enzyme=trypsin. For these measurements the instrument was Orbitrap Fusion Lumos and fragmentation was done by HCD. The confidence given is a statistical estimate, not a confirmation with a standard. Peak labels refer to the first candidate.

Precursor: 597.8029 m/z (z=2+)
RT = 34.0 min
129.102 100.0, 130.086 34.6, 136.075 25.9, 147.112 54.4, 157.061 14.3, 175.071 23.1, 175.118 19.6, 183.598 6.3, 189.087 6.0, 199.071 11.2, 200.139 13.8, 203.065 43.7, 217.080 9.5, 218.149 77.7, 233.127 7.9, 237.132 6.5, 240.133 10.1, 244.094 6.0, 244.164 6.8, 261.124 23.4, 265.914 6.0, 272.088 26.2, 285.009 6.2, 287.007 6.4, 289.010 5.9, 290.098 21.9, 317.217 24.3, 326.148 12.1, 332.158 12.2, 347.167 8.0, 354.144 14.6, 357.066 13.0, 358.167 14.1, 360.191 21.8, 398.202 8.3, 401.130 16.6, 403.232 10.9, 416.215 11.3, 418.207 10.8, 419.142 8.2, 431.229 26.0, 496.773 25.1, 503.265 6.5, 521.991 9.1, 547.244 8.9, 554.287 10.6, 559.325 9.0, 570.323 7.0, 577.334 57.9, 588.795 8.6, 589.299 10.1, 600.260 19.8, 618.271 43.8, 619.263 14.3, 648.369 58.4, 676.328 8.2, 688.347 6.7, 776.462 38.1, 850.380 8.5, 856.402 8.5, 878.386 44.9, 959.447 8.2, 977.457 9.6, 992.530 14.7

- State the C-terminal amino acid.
  K, that is, lysine.

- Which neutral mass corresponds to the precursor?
  1193.591 Da, from (m/z − 1.00728) × 2.

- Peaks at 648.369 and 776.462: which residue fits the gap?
  They sit 128.093 apart, and that matches lysine (K) (residue mass 128.095).

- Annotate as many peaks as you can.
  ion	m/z
y(1)+	147.112
y(2)+	218.149
y(3)+	317.217
y(5)+	577.334
y(6)+	648.369
y(7)+	776.462
y(9)+	992.530
y(9)++	496.773
y(10)++	554.287
b(2)+	203.065
b(3)+	290.098
b(4)+	419.142
b(6)+	618.271
b(7)++	358.167
b(8)+	878.386
b(9)+	977.457
y(1)-H2O+	129.102
y(1)-NH3+	130.086
y(2)-H2O+	200.139
b(3)-H2O+	272.088
b(4)-H2O+	401.130
b(6)-H2O+	600.260
b(9)-H2O+	959.447
a(2)+	175.071
precursor-H2O++	588.795
internal SE-CO	189.087
internal SE-H2O	199.071
internal SE	217.080
internal PY-CO	233.127
internal PY	261.124
internal APY	332.158
internal PYV	360.191
internal SEKA	416.215
internal APYV	431.229
Imm-Y	136.075
precursor-H2O++ iso1	589.299

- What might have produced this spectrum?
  {"SDSEKAPYVAK": "almost certain"}